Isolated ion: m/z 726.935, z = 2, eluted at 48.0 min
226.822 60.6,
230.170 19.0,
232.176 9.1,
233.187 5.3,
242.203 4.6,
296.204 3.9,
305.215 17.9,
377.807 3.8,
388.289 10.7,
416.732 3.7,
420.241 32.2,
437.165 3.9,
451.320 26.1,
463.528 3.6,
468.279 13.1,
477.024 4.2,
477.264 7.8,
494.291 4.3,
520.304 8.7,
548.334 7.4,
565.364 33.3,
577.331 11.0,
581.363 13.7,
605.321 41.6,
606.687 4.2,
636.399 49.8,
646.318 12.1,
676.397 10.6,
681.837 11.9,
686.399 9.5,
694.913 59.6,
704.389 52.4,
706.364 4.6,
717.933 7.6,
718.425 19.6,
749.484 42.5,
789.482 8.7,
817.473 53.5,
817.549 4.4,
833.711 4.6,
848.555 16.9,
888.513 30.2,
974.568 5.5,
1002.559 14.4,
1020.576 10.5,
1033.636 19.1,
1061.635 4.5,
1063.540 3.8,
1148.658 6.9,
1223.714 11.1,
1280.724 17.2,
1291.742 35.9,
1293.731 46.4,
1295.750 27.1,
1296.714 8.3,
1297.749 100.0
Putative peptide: [+304.2071]-DGQVLANK[+304.2071] (99%)
PTMs: a TMTpro tag on the N-terminus and a TMTpro tag on K8 | Formula: C51[13C]14H111N13[15N]4O19 | Backbone bonds with an ion: 7 of 7 | Measured neutral mass: 1451.855 Da | Order taken from the database: none
Annotation:
y1 451.32
y2 565.36
y3 636.40
y4 749.48
y5 848.56
y7 1033.64
b1 420.24
b2 477.26
b3 605.32
b4 704.39
b5 817.47
b6 888.51
b7 1002.56
y2-NH3 548.33
a3 577.33
a4 676.40
a5 789.48
parent-H2O++ 717.93
parent-NH3++ 718.43
whole tag 305.22

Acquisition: The proteins underwent trypsin digestion. The instrument in this experiment was Orbitrap Fusion Lumos.